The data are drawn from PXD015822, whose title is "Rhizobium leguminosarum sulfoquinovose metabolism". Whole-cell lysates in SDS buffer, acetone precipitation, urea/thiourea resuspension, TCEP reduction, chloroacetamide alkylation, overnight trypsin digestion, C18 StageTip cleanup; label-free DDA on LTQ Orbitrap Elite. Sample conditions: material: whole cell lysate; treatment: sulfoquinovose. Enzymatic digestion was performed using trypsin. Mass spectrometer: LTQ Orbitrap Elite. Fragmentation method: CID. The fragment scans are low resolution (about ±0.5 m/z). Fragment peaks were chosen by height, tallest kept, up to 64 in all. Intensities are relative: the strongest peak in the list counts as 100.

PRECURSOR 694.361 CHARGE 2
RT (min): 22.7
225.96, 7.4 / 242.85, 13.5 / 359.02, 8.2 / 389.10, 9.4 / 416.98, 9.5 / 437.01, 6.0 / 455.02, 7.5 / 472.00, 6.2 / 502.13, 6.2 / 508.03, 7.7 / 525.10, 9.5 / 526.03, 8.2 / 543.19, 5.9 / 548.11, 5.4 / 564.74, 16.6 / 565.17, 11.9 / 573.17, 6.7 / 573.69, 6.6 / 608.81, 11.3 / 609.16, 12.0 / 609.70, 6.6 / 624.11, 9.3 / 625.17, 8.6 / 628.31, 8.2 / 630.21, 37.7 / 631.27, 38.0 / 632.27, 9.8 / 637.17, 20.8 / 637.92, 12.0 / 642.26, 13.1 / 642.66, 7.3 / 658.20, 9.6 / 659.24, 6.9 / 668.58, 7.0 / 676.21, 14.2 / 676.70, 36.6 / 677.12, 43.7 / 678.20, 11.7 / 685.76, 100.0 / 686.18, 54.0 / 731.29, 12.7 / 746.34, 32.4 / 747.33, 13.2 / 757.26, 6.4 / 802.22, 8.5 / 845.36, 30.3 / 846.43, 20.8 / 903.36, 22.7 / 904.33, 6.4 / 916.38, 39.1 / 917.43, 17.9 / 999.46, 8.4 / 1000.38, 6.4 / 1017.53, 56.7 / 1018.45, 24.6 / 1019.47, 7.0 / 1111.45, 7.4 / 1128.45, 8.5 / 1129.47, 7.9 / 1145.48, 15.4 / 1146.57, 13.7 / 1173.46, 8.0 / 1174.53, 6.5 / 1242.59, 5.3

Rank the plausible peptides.
#1 NGAQTAVDEINKK | high

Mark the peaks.
b3-NH3	225.96
y3	389.10
b5-NH3	455.02
b5	472.00
y4	502.13
b6-H2O	525.10
b6	543.19
y10^2+	573.17
y11^2+	608.81
y12-H2O^2+	628.31
y5	631.27
y5 isotope	632.27
y12^2+	637.17
b7	642.26
precursor-NH3^2+	686.18
y6	746.34
y6 isotope	747.33
b8	757.26
y7	845.36
y7 isotope	846.43
y8	916.38
y8 isotope	917.43
b10 or y9-H2O	999.46
y9	1017.53
y9 isotope	1018.45
y10-NH3	1128.45
y10	1145.48
y10 isotope	1146.57

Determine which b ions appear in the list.
b5, b6, b7 and b8.

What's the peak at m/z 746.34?
The annotation at m/z 746.34 is y6, which stands for the last 6 residues (DEINKK), charge 1+.

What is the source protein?
Branched chain amino acid ABC transporter substrate-binding protein (A4A59_30810, A0A154IAY6, Rhizobium leguminosarum), residues 45 to 57 (other genes whose proteins hold it: 17).

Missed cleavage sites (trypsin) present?
Cleavage was missed after K12, for a total of 1.